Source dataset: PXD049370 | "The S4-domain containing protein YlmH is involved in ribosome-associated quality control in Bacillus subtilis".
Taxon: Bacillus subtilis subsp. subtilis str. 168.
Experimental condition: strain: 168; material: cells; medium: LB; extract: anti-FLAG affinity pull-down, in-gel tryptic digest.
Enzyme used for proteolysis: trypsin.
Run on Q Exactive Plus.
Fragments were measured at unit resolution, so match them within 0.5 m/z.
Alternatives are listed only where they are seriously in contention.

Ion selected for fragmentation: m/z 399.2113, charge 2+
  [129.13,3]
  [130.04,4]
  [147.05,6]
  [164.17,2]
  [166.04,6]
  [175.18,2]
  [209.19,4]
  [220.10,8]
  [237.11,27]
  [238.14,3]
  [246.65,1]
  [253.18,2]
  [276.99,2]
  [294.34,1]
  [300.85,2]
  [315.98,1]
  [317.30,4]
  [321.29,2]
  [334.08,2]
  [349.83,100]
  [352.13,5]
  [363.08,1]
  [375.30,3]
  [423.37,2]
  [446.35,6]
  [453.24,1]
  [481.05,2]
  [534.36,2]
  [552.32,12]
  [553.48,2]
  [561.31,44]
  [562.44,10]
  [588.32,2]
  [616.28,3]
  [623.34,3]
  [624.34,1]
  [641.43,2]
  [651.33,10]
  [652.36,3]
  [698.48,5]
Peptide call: VHDEAVK (prob. 99%)
Mods: none
Chemical formula: C34H56N10O12
Mass error: +0.2 ppm
Backbone bonds with an ion: 6 of 6
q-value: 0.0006
Protein: HTH-type transcriptional repressor MelR (melR, O34829)
Species: Bacillus subtilis
Fragment assignments: 147.05 -> y1 +K, 317.30 -> y3 +AV, 446.35 -> y4 +E, 561.31 -> y5 +D, 698.48 -> y6 +H, 349.83 -> y6^2, 237.11 -> b2 +VH, 352.13 -> b3 +D, 481.05 -> b4 +E, 552.32 -> b5 +A, 651.33 -> b6 +V, 129.13 -> y1-H2O, 130.04 -> y1-NH3, 220.10 -> b2-NH3, 209.19 -> a2, 623.34 -> a6, 553.48 -> b5 iso1, 562.44 -> y5 iso1, 652.36 -> b6 iso1